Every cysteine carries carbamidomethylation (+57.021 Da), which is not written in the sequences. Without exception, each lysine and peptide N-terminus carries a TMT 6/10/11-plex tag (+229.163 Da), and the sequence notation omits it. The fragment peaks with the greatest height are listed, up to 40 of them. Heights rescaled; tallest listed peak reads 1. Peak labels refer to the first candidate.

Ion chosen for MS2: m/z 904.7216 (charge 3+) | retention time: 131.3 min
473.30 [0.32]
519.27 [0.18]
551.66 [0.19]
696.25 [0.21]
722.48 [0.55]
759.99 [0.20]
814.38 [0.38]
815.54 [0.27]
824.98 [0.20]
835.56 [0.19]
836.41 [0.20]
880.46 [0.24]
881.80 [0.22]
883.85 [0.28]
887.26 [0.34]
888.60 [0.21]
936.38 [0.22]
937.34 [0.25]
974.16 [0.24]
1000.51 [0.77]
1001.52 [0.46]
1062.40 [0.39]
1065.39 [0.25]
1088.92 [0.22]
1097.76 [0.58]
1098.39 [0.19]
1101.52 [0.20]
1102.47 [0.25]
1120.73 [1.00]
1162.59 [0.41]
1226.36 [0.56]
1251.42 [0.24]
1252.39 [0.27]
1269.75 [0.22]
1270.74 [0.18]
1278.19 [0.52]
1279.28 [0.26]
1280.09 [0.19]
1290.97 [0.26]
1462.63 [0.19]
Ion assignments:
- 519.27: y(5)
- 722.48: b(11)-H2O^2+
- 759.99: b(12)^2+
- 814.38: b(5)
- 936.38: y(9)
- 1000.51: b(6)
- 1001.52: b(6) M+1
- 1062.40: b(17)^2+
- 1065.39: y(10)
- 1088.92: b(18)-H2O^2+ or b(18)-NH3^2+
- 1097.76: b(18)^2+
- 1101.52: b(7)
- 1226.36: b(21)^2+
- 1251.42: y(12)
- 1290.97: b(22)^2+
Proposed peptide: DNLT[+27.9949]LWTSDSAGEECDAAEGAEN (confidence 35%)
Observed mass: 2711.143 Da

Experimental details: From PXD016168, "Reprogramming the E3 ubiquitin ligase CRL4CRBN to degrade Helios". The sample was sourced from Homo sapiens. Experimental condition: run type: fraction series; strain: Jurkat; material: cells; health: T-cell acute lymphoblastic leukemia cell line; time: 4 hours; tmt channels: vehicle (DMSO) x3, ALV1 1 µM, ALV2 1 µM; fraction: 4. Protein digestion was performed with trypsin. How were the spectra acquired? On Orbitrap Fusion Lumos, using CID. Fragment masses are of low resolution, good to about 0.5 m/z.